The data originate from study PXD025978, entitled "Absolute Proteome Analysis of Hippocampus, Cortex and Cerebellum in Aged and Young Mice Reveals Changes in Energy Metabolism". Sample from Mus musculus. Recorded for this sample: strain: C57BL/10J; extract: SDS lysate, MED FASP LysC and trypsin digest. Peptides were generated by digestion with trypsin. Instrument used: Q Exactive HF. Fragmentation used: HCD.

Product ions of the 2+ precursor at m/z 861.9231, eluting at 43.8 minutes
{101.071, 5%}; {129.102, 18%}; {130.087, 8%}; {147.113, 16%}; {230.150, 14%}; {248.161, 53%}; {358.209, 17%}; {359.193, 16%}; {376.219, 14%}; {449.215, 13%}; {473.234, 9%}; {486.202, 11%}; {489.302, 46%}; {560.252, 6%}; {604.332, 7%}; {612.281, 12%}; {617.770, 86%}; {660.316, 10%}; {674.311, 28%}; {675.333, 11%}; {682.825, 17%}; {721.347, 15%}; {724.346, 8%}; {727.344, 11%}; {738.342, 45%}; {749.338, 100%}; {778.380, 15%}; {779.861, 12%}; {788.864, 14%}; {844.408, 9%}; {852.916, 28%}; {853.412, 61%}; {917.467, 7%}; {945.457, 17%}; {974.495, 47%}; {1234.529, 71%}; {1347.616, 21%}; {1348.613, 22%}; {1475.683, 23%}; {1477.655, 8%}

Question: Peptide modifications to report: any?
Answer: No.

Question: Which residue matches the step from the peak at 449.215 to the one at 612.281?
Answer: Here the gap is 163.066, a match for tyrosine (Y) with its residue mass of 163.063.

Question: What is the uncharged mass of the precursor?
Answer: 1721.832 Da, found by subtracting 1.00728 from the m/z and multiplying the difference by 2.

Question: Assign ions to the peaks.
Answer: 147.113 -> y(1) +K, 248.161 -> y(2) +T, 376.219 -> y(3) +Q, 489.302 -> y(4) +L, 604.332 -> y(5) +D, 778.380 -> y(7) +CA, 974.495 -> y(9) +PV, 449.215 -> b(3) +RYE, 612.281 -> b(4) +Y, 749.338 -> b(5) +H, 945.457 -> b(7) +PV, 473.234 -> b(7)++, 560.252 -> b(9)++ +CA, 1234.529 -> b(10) +D, 617.770 -> b(10)++, 1347.616 -> b(11) +L, 674.311 -> b(11)++, 1475.683 -> b(12) +Q, 738.342 -> b(12)++, 788.864 -> b(13)++ +T, 129.102 -> y(1)-H2O, 130.087 -> y(1)-NH3, 230.150 -> y(2)-H2O, 358.209 -> y(3)-H2O, 359.193 -> y(3)-NH3, 779.861 -> b(13)-H2O++, 721.347 -> a(5), 917.467 -> a(7), 852.916 -> prec-H2O++, 853.412 -> prec-NH3++, 486.202 -> int(PVCAD), 101.071 -> imm Q, 1348.613 -> b(11) M+1

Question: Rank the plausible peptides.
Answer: RYEYHPVCADLQTK - firm, 99%

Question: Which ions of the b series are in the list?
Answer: b3, b4, b5, b7, b9, b10, b11, b12 and b13.